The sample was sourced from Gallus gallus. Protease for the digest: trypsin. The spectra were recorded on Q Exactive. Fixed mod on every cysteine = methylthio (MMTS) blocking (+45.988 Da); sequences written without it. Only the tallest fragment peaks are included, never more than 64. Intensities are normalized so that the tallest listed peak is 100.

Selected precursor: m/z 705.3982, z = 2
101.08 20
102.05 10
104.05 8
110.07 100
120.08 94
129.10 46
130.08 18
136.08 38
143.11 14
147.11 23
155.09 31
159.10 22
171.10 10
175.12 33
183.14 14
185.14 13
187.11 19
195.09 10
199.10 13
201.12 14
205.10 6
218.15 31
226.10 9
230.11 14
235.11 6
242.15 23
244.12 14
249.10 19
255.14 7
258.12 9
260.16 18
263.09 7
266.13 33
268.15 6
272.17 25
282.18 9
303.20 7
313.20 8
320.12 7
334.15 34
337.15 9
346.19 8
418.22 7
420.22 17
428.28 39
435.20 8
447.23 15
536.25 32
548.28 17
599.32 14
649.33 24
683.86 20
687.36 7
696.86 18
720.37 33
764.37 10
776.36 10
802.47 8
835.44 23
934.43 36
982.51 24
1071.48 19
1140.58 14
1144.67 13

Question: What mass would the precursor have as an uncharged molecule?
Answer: First m/z − 1.00728, then × 2: 1408.782 Da.

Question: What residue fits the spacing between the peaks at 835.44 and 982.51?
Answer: The match is phenylalanine (F): gap 147.07, residue mass 147.07.

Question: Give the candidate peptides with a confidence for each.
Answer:
#1 HQTLQGVAFPIAK (0.99)

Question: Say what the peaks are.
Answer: 110.07 imm H; 120.08 imm F; 428.28 y4+; 266.13 b2+; 218.15 y2+; 982.51 b9+; 147.11 y1+; 835.44 b8+; 249.10 b2-NH3+; 201.12 y2-NH3+; 1144.67 y11+; 282.18 internal PIA; 802.47 y8+; 418.22 b8++